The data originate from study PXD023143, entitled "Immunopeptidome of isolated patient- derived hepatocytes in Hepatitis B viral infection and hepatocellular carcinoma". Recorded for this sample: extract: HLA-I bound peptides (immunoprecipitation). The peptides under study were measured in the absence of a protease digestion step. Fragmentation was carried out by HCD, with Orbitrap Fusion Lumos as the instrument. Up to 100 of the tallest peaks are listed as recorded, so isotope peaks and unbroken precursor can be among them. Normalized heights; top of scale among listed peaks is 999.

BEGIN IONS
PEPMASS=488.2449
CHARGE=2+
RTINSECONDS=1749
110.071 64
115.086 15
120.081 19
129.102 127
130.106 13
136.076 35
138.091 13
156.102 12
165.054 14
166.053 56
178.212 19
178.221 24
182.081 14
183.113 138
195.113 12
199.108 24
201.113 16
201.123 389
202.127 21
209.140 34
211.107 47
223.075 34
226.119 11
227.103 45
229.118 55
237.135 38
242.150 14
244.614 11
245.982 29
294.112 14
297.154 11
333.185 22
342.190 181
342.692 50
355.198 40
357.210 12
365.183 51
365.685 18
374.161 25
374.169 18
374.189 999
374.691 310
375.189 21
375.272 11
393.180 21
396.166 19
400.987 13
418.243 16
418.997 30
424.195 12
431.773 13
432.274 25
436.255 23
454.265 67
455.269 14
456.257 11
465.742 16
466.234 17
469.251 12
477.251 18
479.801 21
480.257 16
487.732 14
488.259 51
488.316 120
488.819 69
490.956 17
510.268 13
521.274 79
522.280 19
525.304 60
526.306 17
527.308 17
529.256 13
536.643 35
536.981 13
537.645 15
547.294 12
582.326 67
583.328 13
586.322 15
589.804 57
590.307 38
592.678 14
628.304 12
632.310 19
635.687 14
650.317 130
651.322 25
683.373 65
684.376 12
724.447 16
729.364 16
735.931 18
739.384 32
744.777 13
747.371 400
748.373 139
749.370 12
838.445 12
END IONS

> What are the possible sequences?
EVPEKVAGM[+15.9949]
P(correct): 99%
Also possible: nothing close

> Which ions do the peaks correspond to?
166.053  y1 +M[+15.9949]
223.075  y2 +G
294.112  y3 +A
393.180  y4 +V
521.274  y5 +K
650.317  y6 +E
747.371  y7 +P
374.189  y7^2
229.118  b2 +EV
586.322  y6-64
632.310  y6-18
683.373  y7-64
729.364  y7-18
342.190  y7-64^2
365.183  y7-18^2
211.107  b2-18
201.123  a2
199.108  int. PE-28
227.103  int. PE
355.198  int. PEK
454.265  int. VPEK
525.304  int. PEKVA
582.326  int. PEKVAG
202.127  a2 13C
342.692  y7-64^2 13C
365.685  y7-18^2 13C
374.691  y7^2 13C
375.189  y7^2 13C2
455.269  int. VPEK 13C
522.280  y5 13C
526.306  int. PEKVA 13C
583.328  int. PEKVAG 13C
651.322  y6 13C
684.376  y7-64 13C
748.373  y7 13C
749.370  y7 13C2

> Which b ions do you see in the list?
b2.